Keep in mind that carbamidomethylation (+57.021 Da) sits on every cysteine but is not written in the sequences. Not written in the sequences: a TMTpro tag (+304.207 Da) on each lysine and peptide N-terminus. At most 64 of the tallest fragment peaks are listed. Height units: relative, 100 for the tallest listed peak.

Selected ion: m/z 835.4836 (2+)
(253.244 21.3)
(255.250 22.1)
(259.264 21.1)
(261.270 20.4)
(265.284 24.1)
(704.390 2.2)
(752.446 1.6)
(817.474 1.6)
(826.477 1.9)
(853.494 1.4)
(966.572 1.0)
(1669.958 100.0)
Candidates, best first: {"GEAAALTETAK": "90%"}
Mods: only the fixed ones; Bonds covered: 3 of 10
Ions assigned:
(253.244 21.3) <?>
(255.250 22.1) <?>
(259.264 21.1) <?>
(261.270 20.4) <?>
(265.284 24.1) <?>
(704.390 2.2) <b5>
(752.446 1.6) <y4>
(817.474 1.6) <b6>
(826.477 1.9) <prec-18(2+)>
(853.494 1.4) <y5>
(966.572 1.0) <y6>
(1669.958 100.0) <prec>

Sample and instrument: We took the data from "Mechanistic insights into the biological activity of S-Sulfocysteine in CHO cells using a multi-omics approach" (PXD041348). Taxonomy: Cricetulus griseus. Sample details: run type: fraction series; strain: CHO-K1 GS; material: cells; extract: tryptic peptides, high pH reversed-phase fraction; fraction: fraction 2. Protein digestion was performed with trypsin. MS used: timsTOF Pro.